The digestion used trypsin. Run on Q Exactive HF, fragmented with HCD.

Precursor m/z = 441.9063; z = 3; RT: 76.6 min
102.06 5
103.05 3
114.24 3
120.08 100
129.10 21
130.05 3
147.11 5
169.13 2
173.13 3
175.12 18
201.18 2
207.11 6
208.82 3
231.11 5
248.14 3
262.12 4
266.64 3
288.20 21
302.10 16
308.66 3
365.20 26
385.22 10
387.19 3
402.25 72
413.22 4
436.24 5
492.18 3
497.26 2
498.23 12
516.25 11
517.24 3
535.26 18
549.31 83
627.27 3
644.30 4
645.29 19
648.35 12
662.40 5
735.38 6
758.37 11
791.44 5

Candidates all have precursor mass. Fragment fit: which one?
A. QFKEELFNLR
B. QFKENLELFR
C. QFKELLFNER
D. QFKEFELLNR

A, i.e. QFKEELFNLR. Matching the b and y ions to the spectrum gives 6 for A, 2 for B, 2 for C and 3 for D.

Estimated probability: 99%
Interpreted peaks:
immonium E 102.06
immonium F 120.08
y1 175.12
a2 248.14
int(FN) 262.12
y4-NH3²⁺ 266.64
y2 288.20
y3-NH3 385.22
y3 402.25
b4-NH3 516.25
y4 549.31
b5-H2O 644.30
b5-NH3 645.29
y5 662.40
b6-NH3 758.37
y6 791.44